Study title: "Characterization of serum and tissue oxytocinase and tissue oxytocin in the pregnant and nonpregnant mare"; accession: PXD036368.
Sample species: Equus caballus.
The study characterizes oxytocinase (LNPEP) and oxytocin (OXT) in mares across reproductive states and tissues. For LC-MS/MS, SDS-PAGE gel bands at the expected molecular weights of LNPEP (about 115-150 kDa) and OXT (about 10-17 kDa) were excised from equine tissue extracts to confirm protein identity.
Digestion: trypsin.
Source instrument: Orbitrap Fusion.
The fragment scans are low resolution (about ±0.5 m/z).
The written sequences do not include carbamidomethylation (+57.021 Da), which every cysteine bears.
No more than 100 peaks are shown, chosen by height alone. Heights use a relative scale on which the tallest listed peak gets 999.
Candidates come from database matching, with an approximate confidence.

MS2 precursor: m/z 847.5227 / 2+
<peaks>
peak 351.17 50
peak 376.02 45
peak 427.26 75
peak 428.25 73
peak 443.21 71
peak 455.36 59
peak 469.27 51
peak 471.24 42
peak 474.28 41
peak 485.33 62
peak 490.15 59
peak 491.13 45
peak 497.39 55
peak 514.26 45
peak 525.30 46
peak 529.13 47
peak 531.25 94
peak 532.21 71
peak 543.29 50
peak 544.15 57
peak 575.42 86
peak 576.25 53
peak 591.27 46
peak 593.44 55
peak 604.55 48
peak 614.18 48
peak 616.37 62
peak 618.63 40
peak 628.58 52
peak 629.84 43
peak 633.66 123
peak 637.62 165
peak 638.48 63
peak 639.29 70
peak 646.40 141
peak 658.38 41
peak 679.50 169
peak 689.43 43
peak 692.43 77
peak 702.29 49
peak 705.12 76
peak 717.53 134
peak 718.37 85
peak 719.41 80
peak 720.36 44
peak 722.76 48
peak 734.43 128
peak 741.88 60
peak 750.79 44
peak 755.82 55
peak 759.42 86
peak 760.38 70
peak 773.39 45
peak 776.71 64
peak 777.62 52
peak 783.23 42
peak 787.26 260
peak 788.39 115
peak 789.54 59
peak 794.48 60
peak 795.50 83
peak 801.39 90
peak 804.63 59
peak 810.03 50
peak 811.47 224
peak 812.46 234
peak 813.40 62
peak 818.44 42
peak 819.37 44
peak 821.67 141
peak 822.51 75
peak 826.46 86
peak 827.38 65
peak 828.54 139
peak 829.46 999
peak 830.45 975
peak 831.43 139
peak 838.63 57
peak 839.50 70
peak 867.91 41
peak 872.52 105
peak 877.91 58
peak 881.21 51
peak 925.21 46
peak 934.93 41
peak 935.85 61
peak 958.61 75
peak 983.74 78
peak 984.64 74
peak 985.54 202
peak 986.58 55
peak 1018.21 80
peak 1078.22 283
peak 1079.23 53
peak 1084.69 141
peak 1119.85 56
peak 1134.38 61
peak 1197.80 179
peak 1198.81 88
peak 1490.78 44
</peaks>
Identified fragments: 351.17 = y3; 575.42 = y5; 646.40 = y6; 759.42 = y7; 872.52 = y8; 985.54 = y9; 1084.69 = y10; 1197.80 = y11; 734.43 = y14^2; 497.39 = b5; 1119.85 = b11; 471.24 = y4-NH3; 593.44 = b6-NH3; 692.43 = b7-NH3; 804.63 = b8-H2O; 469.27 = a5; 986.58 = y9+i; 1198.81 = y11+i
Matches:
- LLGNVLVIILASHFGK | 99%
Molecular formula: C81H136N20O19 | Calculated mass: 1693.0291 Da | Explained intensity: 17% | Bonds covered: 9 of 15 | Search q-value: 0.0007 | From protein: Globin B1 (LOC100068926, F6RF57) | Protein's organism: Equus caballus | Neutral mass: 1693.031 Da